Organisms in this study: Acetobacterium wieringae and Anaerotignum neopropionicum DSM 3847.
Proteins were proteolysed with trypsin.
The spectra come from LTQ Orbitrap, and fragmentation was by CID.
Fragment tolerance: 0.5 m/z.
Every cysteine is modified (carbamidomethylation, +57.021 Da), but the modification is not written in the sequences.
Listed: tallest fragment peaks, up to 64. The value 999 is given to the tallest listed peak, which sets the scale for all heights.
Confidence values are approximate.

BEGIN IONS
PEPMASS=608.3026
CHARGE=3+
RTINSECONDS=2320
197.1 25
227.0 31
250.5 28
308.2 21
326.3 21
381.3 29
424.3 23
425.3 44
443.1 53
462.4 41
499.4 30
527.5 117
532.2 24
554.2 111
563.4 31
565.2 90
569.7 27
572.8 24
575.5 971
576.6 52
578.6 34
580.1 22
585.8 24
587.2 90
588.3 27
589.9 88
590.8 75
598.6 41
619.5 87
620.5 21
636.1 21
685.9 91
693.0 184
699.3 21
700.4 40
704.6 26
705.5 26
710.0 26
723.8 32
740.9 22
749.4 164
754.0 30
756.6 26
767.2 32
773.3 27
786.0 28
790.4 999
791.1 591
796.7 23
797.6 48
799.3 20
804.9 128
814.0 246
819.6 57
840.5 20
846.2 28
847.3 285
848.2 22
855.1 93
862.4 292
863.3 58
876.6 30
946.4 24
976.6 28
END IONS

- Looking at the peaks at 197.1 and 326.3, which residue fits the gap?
  The spacing of 129.2 matches glutamate (E), whose residue mass is 129.0.

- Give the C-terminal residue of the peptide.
  The residue is lysine (K).

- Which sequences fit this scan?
  VPELFGSM[Oxidation]VFHEGVMK
ID confidence: confident

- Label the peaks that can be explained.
  563.4 -> y5+ | 700.4 -> y6+ | 847.3 -> y7+ | 946.4 -> y8+ | 619.5 -> y11++ | 693.0 -> y12++ | 749.4 -> y13++ | 814.0 -> y14++ | 862.4 -> y15++ | 575.5 -> y15+++ | 197.1 -> b2+ | 326.3 -> b3+ | 773.3 -> b14++ | 804.9 -> y14-H2O++ | 848.2 -> y7+ isotope

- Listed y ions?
  y5, y6, y7, y8, y11, y12, y13, y14 and y15.